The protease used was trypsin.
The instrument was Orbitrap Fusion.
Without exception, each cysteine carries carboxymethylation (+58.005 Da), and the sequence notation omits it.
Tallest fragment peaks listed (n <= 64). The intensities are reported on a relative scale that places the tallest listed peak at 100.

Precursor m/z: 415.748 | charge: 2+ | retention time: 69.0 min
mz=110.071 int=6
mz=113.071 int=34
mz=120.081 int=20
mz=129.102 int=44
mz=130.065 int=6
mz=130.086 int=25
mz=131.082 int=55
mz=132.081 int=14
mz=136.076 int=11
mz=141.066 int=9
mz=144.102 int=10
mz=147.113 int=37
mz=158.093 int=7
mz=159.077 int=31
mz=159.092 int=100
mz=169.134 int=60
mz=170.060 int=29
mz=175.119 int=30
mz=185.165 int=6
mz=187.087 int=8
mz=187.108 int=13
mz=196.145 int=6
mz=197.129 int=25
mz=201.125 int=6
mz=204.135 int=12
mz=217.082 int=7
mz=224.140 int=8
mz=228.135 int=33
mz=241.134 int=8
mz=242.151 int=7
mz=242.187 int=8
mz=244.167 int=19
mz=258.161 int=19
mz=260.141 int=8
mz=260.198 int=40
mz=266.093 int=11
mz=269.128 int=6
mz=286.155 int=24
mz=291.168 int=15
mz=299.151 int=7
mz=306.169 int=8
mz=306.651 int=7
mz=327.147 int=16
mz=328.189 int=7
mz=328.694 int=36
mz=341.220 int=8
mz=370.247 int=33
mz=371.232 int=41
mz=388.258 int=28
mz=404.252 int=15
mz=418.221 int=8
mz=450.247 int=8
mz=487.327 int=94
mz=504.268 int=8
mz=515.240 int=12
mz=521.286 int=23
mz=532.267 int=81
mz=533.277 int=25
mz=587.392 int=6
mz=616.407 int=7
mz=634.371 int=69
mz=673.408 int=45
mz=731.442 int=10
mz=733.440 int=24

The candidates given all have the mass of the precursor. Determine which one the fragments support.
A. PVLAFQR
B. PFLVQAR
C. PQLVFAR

A - PVLAFQR. Tally of matched b and y ions: 6 for A, 2 for B and 2 for C.

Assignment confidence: 0.98
Fragment matches: y1 175.119, y3 450.247, y4 521.286, y5 634.371, y6 733.440, b2 197.129, y1-NH3 158.093, y2-NH3 286.155, a2 169.134, immonium F 120.081